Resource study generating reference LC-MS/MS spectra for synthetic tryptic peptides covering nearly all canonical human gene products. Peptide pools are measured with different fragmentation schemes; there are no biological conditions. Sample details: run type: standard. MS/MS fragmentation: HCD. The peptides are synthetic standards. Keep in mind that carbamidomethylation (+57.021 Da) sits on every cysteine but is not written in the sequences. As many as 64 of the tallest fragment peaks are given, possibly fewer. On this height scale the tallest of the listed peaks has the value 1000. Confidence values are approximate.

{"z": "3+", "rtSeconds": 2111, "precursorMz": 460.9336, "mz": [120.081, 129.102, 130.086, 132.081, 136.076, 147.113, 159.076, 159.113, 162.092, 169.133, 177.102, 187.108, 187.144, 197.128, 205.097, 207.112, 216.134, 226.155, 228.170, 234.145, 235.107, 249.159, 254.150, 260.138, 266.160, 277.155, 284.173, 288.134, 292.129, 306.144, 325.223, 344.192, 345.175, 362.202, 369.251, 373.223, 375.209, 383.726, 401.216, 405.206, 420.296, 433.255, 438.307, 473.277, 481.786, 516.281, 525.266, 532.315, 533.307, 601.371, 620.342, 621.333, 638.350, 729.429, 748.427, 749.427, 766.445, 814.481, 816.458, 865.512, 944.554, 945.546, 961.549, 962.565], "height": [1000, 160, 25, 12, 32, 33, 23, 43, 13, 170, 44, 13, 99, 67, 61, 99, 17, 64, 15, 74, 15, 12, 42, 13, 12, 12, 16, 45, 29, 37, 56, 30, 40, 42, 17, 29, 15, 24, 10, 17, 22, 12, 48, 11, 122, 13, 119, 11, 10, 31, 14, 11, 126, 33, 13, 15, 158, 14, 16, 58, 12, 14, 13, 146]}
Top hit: FGTIPVKLYQSK (99%)
PTMs: none | Calculated monoisotopic mass: 1379.7813 Da | Precursor error: -1.7 ppm | Share of listed intensity explained: 83% | Bonds covered: 10 of 11 | Precursor neutral mass: 1379.779 Da
Assignments:
120.081 imm(F)
169.133 internal PV-CO
129.102 y1-H2O
766.445 y6
962.565 y8
638.350 y5
481.786 y8++
525.266 y4
234.145 y2
197.128 internal PV
205.097 b2
865.512 y7
325.223 internal PVK
438.307 internal IPVK
288.134 b3-H2O
177.102 a2
362.202 y3
345.175 y3-NH3
306.144 b3
729.429 internal PVKLYQ
147.113 y1
136.076 imm(Y)
601.371 internal PVKLY
344.192 y3-H2O
292.129 internal YQ
130.086 y1-NH3
383.726 y6++
159.076 internal GT
216.134 y2-H2O
228.170 internal VK
375.209 y6-NH3++
620.342 y5-H2O
945.546 y8-NH3
748.427 y6-H2O
516.281 b5
249.159 internal LY-CO
277.155 internal LY
944.554 y8-H2O
473.277 y8-NH3++
401.216 b4-H2O
533.307 internal KLYQ